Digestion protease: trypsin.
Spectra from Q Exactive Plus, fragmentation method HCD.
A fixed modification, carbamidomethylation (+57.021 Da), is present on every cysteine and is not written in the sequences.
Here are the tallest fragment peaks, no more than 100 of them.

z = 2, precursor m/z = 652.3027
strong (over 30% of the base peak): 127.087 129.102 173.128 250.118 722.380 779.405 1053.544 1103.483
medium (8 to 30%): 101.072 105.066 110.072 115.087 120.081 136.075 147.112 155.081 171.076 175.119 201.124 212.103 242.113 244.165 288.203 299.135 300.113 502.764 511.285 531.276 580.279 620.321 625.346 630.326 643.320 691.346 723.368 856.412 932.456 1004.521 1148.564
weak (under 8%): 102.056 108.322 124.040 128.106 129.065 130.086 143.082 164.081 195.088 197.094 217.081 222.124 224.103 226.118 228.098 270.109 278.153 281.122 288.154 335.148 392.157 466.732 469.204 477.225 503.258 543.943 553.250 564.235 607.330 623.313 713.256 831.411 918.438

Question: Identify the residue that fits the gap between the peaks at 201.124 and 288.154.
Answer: The gap is 87.030, which matches serine (S), residue mass 87.032.

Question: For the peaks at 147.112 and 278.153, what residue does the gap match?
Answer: Peak-to-peak difference 131.041; matches methionine (M), residue mass 131.040.

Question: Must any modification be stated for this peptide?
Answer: No, nothing to report.

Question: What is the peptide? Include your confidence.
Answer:
- TVSCACPHLMK 99%

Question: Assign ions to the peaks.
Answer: 147.112 y1, 278.153 y2, 625.346 y5, 856.412 y7, 1103.483 y9, 201.124 b2, 288.154 b3, 129.102 y1-H2O, 130.086 y1-NH3, 173.128 a2, 110.072 immonium H

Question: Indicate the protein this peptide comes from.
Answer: Prolow-density lipoprotein receptor-related protein 1 (LRP1, Q07954), residues 1560 to 1570.

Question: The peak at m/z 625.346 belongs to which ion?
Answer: m/z 625.346, ion y5, the last 5 residues (PHLMK), charge 1+.

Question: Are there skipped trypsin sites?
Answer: No site was missed.